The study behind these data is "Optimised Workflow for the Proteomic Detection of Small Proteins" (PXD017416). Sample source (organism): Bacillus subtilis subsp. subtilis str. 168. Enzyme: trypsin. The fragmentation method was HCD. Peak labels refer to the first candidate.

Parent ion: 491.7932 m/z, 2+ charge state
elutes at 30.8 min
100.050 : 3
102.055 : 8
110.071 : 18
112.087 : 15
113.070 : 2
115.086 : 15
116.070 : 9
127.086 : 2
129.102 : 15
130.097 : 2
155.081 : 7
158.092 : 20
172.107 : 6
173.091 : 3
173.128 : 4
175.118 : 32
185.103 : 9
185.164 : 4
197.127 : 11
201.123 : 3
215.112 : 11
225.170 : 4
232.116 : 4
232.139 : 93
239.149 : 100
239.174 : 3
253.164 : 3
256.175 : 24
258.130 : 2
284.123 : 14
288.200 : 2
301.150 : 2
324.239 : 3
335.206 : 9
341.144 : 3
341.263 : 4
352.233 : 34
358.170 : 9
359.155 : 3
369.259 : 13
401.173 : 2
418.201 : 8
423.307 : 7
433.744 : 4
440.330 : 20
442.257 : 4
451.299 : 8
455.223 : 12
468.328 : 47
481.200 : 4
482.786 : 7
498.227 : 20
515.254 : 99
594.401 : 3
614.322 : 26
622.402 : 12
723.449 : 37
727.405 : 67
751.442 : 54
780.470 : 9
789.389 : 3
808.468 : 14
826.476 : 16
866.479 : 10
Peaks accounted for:
m/z 175.118: y1 +R
m/z 232.139: y2 +G
m/z 418.201: y4 +GE
m/z 515.254: y5 +P
m/z 258.130: y5(2+)
m/z 614.322: y6 +V
m/z 727.405: y7 +L
m/z 442.257: y8(2+) +R
m/z 256.175: b2 +VR
m/z 369.259: b3 +L
m/z 468.328: b4 +V
m/z 622.402: b6 +PG
m/z 751.442: b7 +E
m/z 808.468: b8 +G
m/z 158.092: y1-17
m/z 215.112: y2-17
m/z 401.173: y4-17
m/z 498.227: y5-17
m/z 866.479: y8-17
m/z 433.744: y8-17(2+)
m/z 239.149: b2-17
m/z 352.233: b3-17
m/z 451.299: b4-17
m/z 341.263: a3
m/z 440.330: a4
m/z 594.401: a6
m/z 723.449: a7
m/z 780.470: a8
m/z 482.786: precursor-18(2+)
m/z 127.086: internal-PG-28
m/z 155.081: internal-PG
m/z 197.127: internal-VP
m/z 284.123: internal-PGE
m/z 341.144: internal-PGEG
m/z 102.055: immonium E
m/z 112.087: immonium R-17
Peptide: VRLVPGEGR (0.99)
Modified residues: none | Theoretical neutral mass: 981.5720 Da | Precursor mass error: -0.1 ppm | Cleavages seen: 8 of 8 | Source protein: Small ribosomal subunit protein uS9 (rpsI, P21470) | Residues: 19-27 | Protein's organism: Bacillus subtilis | Order taken from the database: none